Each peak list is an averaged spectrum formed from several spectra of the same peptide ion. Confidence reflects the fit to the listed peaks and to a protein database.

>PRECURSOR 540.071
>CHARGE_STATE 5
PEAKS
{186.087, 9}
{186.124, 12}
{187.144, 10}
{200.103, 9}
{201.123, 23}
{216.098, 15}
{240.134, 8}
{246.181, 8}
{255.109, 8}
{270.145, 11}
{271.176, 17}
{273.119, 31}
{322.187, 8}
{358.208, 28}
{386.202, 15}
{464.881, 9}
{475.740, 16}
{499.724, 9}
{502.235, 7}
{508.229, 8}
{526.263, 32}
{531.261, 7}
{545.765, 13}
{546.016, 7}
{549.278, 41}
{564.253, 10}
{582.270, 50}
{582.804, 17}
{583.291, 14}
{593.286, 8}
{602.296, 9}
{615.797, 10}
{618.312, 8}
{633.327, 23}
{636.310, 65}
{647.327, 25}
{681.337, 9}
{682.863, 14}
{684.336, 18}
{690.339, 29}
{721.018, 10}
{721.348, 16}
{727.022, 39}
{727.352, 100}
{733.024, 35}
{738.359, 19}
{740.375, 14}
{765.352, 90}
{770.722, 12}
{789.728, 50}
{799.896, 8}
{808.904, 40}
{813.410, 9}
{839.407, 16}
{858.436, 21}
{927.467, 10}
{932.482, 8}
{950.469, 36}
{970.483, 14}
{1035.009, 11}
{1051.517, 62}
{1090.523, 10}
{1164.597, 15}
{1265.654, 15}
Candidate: ISGAGIQESHVHDVTITK(cm)ESPNYR
Confidence: high, 90%
Modifications: carboxymethylation on K18 | Elemental formula: C115H182N34O41 | Monoisotopic mass: 2695.3202 Da | Protein: Inosine-5'-monophosphate dehydrogenase (guaB, P0ADG7) | Protein positions: 462-485 | Organism: Escherichia coli
Assigned peaks: 549.278 = y_4 | 636.310 = y_5 | 765.352 = y_6 | 583.291 = y_9^2 | 927.467 = y_15^2 | 201.123 = b_2 | 386.202 = b_5 | 531.261 = y_4-H2O | 1090.523 = y_18-H2O^2 | 240.134 = b_3-H2O | 358.208 = a_5 | 186.087 = internal-GAG | 216.098 = internal-SGA | 273.119 = internal-SGAG

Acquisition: The sample material stems from Escherichia coli. The fragmentation method was HCD.